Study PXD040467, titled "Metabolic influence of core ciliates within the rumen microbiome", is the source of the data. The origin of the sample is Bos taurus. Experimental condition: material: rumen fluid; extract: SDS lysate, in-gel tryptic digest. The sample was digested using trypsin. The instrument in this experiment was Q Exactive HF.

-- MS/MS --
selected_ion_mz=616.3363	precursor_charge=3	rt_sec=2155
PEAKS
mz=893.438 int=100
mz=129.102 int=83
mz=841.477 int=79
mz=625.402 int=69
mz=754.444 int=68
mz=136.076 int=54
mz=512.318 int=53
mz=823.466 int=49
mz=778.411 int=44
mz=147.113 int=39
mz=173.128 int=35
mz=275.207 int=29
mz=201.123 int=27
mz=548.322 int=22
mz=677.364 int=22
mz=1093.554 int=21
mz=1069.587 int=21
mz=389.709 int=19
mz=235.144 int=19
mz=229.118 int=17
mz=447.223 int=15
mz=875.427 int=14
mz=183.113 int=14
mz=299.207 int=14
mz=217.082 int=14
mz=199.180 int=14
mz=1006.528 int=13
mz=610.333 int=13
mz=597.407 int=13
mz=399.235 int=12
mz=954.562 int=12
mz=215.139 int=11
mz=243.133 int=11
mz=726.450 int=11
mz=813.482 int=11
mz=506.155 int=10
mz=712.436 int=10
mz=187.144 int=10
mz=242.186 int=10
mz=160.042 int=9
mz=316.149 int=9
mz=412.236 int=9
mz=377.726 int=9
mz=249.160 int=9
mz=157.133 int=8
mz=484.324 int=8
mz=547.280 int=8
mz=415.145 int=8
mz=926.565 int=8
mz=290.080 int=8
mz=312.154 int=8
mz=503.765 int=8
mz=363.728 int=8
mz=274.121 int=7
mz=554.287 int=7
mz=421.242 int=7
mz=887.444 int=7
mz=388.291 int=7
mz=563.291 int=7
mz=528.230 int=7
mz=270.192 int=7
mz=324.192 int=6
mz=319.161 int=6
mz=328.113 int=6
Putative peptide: IRELLESLDTEC[+57.0215]IKK
Certainty: very strong, 99%
Modified residues: carbamidomethylation on C12 | Chemical formula: C79H139N21O27S | Backbone bonds with an ion: 13 of 14 | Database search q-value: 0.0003 | Measured neutral mass: 1845.987 Da
Fragment assignments: 129.102 (y1-H2O), 147.113 (y1), 173.128 (int(SL-CO)), 183.113 (int(SL-H2O)), 201.123 (int(SL)), 215.139 (int(EL-CO)), 217.082 (int(ES)), 229.118 (int(LD)), 242.186 (int(IK)), 243.133 (int(EL)), 270.192 (b2), 274.121 (int(C[+57.0215]I)), 275.207 (y2), 290.080 (int(EC[+57.0215])), 316.149 (int(SLD)), 377.726 (b6^2), 388.291 (y3), 389.709 (y6^2), 399.235 (b3), 412.236 (b7-H2O^2), 421.242 (b7^2), 447.223 (y7^2), 484.324 (a4), 503.765 (y8^2), 506.155 (int(DTEC[+57.0215])), 512.318 (b4), 547.280 (y9^2), 548.322 (y4), 597.407 (a5), 610.333 (prec-H2O^3), 625.402 (b5), 677.364 (y5), 726.450 (a6), 754.444 (b6), 778.411 (y6), 813.482 (a7), 823.466 (b7-H2O), 841.477 (b7), 875.427 (y7-H2O), 893.438 (y7), 926.565 (a8), 954.562 (b8), 1006.528 (y8), 1069.587 (b9), 1093.554 (y9)